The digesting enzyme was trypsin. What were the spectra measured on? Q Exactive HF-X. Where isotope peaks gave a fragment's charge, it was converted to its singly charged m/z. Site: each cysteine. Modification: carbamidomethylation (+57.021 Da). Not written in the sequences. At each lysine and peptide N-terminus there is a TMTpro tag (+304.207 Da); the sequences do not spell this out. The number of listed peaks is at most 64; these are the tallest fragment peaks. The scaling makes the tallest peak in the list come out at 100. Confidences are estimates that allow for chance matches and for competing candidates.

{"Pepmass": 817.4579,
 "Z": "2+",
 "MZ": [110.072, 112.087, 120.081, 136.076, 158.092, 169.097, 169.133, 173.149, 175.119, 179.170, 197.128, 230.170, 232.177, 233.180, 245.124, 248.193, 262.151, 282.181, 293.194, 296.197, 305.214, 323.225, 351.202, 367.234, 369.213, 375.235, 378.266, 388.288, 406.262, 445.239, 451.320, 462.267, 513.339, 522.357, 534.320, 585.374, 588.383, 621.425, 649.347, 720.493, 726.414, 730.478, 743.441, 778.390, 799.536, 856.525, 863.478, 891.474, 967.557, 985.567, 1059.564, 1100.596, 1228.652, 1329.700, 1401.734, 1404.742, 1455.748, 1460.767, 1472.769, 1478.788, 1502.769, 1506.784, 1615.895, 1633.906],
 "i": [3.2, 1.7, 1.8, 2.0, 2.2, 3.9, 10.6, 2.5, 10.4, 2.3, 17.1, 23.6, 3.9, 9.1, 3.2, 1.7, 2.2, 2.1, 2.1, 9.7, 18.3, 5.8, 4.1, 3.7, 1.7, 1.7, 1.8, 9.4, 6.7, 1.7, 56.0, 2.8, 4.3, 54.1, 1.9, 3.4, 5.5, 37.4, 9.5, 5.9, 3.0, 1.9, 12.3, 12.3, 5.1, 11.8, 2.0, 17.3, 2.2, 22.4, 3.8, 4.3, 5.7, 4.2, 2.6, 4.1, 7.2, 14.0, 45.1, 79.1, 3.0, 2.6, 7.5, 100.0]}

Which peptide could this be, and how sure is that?
TQDELPALSISR
Certainty: high

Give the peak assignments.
[(175.119, "y1 +R"), (262.151, "y2 +S"), (375.235, "y3 +I"), (462.267, "y4 +S"), (743.441, "y7 +PAL"), (856.525, "y8 +L"), (985.567, "y9 +E"), (1100.596, "y10 +D"), (1228.652, "y11 +Q"), (406.262, "b1 +T"), (534.320, "b2 +Q"), (649.347, "b3 +D"), (778.390, "b4 +E"), (891.474, "b5 +L"), (1059.564, "b7 +PA"), (158.092, "y1-NH3"), (245.124, "y2-NH3"), (445.239, "y4-NH3"), (726.414, "y7-NH3"), (967.557, "y9-H2O"), (378.266, "a1"), (863.478, "a5"), (1633.906, "precursor"), (112.087, "imm. R-NH3"), (305.214, "tag ion")]